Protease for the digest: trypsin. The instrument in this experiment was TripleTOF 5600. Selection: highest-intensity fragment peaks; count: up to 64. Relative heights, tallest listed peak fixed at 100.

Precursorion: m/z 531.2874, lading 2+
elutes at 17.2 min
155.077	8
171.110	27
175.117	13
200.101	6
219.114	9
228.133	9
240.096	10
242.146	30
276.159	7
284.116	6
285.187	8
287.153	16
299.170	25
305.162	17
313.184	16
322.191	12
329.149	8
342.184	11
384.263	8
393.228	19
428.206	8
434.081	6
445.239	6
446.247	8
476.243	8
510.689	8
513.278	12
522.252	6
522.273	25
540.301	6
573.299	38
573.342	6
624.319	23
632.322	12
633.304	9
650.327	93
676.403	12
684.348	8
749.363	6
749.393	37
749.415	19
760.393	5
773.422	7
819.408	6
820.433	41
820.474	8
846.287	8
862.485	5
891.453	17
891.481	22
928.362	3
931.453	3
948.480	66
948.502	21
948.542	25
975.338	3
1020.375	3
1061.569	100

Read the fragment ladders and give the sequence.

Precursor (2+) at m/z 531.2874: neutral mass 1060.560 Da.

The y ions, taken from the C-terminus, build up from water plus a proton (19.018):
y1 175.117: +156.099 = R
y2 322.191: +147.074 = F
y3 393.228: +71.037 = A
y4 522.273: +129.045 = E
y5 650.327: +128.054 = Q
y6 749.393: +99.066 = V
y7 820.433: +71.040 = A
y8 891.481: +71.048 = A
The whole peptide (MH+) lies 170.09 above the last y ion, matching a mass that would fit A + V, or G + L/I

Starting from a proton (1.007), the b series reads from the N-terminus:
b2 171.110: +170.103 = a mass that would fit A + V, or G + L/I
b3 242.146: +71.036 = A
b4 313.184: +71.038 = A

Reading, N- to C-terminus: [170.103 Da]AAVQEAFR (unresolved stretches are given as masses).

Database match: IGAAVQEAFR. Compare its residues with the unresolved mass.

Gap 170.103 -> IG (170.106)
Calculated mass 1060.567 Da; observed 1060.560 Da.

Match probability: 99%
Marked peaks: 175.12 = y1+ | 322.19 = y2+ | 393.23 = y3+ | 522.27 = y4+ | 650.33 = y5+ | 749.39 = y6+ | 820.43 = y7+ | 891.48 = y8+ | 948.48 = y9+ | 171.11 = b2+ | 242.15 = b3+ | 313.18 = b4+ | 305.16 = y2-NH3+ | 632.32 = y5-H2O+ | 633.30 = y5-NH3+ | 931.45 = y9-NH3+ | 1061.57 = parent+ | 219.11 = internal-AF | 228.13 = internal-VQ | 299.17 = internal-AVQ | 329.15 = internal-QEA